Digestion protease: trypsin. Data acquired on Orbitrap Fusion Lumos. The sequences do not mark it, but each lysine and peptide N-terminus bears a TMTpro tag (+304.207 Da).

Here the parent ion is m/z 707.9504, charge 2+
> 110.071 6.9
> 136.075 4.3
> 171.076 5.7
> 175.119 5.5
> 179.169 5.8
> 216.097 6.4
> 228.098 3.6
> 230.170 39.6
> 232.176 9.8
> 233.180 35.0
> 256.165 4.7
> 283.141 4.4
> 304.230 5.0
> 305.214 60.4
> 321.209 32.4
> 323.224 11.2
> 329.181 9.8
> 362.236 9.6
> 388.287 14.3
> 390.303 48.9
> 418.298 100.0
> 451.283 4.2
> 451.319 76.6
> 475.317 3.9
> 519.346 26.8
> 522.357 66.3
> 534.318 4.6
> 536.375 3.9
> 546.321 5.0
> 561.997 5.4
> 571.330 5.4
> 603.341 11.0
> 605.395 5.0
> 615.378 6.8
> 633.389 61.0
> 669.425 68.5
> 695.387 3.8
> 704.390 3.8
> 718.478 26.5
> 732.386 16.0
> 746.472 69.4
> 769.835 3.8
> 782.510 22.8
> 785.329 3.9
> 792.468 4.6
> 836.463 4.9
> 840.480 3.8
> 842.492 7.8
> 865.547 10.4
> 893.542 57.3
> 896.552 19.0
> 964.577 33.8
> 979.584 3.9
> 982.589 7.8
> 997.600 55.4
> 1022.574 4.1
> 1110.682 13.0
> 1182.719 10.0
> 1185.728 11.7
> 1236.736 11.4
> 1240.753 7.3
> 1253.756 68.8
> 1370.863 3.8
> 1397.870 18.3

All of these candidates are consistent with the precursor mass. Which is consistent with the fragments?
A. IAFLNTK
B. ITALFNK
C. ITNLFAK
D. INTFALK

Answer: C, ITNLFAK.

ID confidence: confident, 99%
Explained peaks:
| m/z | ion |
|---|---|
| 451.319 | y(1) |
| 522.357 | y(2) |
| 669.425 | y(3) |
| 782.510 | y(4) |
| 896.552 | y(5) |
| 997.600 | y(6) |
| 418.298 | b(1) |
| 519.346 | b(2) |
| 633.389 | b(3) |
| 746.472 | b(4) |
| 893.542 | b(5) |
| 964.577 | b(6) |
| 979.584 | y(6)-H2O |
| 615.378 | b(3)-H2O |
| 390.303 | a(1) |
| 605.395 | a(3) |
| 718.478 | a(4) |
| 865.547 | a(5) |
| 216.097 | internal TN |
| 329.181 | internal TNL |
| 305.214 | whole tag |